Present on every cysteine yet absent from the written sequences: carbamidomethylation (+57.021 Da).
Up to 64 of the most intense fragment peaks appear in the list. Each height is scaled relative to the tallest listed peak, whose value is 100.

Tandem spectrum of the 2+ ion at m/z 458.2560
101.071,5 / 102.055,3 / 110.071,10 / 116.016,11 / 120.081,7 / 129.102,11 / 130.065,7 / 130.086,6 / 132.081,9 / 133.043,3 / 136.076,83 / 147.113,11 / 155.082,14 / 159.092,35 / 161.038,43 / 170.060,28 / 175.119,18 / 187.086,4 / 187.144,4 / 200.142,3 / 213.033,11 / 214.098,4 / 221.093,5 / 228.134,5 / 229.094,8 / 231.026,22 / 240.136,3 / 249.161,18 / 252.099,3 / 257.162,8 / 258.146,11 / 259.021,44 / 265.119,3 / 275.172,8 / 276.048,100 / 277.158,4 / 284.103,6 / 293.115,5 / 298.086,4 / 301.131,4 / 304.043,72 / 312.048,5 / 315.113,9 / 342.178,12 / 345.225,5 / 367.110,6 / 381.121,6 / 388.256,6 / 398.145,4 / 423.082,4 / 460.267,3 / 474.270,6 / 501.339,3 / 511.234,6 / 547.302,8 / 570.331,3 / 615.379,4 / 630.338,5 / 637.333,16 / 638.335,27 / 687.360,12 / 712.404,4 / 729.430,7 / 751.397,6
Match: WNNLLQK (confidence 90%)
Modified residues: none
Theoretical neutral mass: 914.4974 Da
Precursor mass error: +0.1 ppm
Explained intensity: 17%
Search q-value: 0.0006
Protein: Kallistatin (SERPINA4, A0A6J2B954)
Taxon: Zalophus californianus
Annotated peaks:
101.071: imm Q
129.102: y(1)-H2O
130.086: y(1)-NH3
147.113: y(1)
159.092: imm W
257.162: y(2)-H2O
258.146: y(2)-NH3
275.172: y(2)
284.103: b(2)-NH3
301.131: b(2)
388.256: y(3)
398.145: b(3)-NH3
501.339: y(4)
511.234: b(4)-NH3
615.379: y(5)
712.404: y(6)-NH3
729.430: y(6)
751.397: b(6)-H2O

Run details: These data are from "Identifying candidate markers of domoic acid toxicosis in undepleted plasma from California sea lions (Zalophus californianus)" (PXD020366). The sample originates from Zalophus californianus. Sample details: material: plasma, undepleted. Digestion: trypsin. Spectra from Orbitrap Fusion Lumos.